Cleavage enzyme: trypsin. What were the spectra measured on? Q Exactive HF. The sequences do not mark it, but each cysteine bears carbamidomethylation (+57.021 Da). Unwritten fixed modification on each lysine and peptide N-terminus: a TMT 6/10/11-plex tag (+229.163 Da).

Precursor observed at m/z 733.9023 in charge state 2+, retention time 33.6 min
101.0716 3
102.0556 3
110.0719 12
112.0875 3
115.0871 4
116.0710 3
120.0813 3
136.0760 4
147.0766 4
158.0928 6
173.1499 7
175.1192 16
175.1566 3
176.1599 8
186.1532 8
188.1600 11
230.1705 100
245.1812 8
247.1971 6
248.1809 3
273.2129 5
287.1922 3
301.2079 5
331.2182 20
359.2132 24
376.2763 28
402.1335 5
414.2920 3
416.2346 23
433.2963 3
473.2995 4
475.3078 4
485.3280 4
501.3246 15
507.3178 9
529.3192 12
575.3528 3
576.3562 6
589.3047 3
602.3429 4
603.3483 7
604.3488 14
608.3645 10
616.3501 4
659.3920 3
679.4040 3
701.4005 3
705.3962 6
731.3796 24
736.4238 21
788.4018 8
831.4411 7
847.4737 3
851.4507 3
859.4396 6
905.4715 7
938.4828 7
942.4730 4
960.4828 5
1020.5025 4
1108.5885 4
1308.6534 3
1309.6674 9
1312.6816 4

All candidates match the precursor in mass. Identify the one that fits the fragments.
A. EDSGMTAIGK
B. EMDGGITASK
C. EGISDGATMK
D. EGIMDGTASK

Candidate C. b and y ion matches: 4 for A, 3 for B, 16 for C and 6 for D.

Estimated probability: 0.99
Peak identities:
m/z 102.06: E immonium
m/z 230.17: cleaved tag
m/z 331.22: a1
m/z 359.21: b1
m/z 376.28: y1
m/z 416.23: b2
m/z 501.32: a3
m/z 507.32: y2
m/z 529.32: b3
m/z 608.36: y3
m/z 616.35: b4
m/z 679.40: y4
m/z 731.38: b5
m/z 736.42: y5
m/z 788.40: b6
m/z 831.44: a7
m/z 851.45: y6
m/z 859.44: b7
m/z 938.48: y7
m/z 942.47: b8-H2O
m/z 960.48: b8
m/z 1108.59: y9